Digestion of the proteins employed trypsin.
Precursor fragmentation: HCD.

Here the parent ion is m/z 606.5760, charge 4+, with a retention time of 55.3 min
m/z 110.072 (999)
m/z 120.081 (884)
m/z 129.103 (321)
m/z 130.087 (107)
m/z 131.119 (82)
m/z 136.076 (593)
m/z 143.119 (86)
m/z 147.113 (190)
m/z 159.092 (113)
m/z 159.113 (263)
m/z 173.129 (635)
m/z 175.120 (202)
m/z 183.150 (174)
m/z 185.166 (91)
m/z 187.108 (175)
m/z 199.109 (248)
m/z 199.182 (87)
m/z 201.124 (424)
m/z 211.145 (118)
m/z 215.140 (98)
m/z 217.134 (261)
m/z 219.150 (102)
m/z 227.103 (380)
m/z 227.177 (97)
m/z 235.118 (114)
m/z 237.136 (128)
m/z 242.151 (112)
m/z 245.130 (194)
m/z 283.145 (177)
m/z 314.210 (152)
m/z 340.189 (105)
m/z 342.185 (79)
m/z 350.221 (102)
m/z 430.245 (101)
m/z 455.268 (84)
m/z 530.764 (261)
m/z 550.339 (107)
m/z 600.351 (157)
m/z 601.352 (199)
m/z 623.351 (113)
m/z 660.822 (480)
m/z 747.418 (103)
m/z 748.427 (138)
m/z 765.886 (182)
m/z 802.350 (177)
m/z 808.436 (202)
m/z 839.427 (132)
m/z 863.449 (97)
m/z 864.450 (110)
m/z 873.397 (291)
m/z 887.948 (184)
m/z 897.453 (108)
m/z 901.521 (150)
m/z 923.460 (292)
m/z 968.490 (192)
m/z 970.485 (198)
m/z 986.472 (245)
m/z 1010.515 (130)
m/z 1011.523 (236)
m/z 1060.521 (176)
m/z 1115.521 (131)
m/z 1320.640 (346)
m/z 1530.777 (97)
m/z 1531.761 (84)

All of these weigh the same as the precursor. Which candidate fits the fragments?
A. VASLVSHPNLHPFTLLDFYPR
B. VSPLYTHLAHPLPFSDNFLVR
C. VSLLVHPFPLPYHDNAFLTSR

Option: C; peptide: VSLLVHPFPLPYHDNAFLTSR. The b and y ions that match come to 1 for A, 2 for B and 13 for C.

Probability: 98%
Ion assignments:
110.072,imm H
120.081,imm F
136.076,imm Y
159.113,a2+
173.129,internal-SL-CO
175.120,y1+
183.150,internal-PL-CO
187.108,b2+
199.182,internal-LL-CO
201.124,internal-SL
211.145,internal-PL
215.140,internal-LT
217.134,internal-PF-CO
227.177,internal-LL
235.118,internal-HP
237.136,internal-VH
245.130,internal-PF
314.210,internal-SLL
342.185,internal-PFP
350.221,internal-LVH
455.268,internal-PFPL
530.764,y9++
623.351,y5+
660.822,y11++
765.886,y13++
808.436,y7+
839.427,y14++
887.948,y15++
923.460,y8+
1060.521,y9+
1320.640,y11+
1530.777,y13+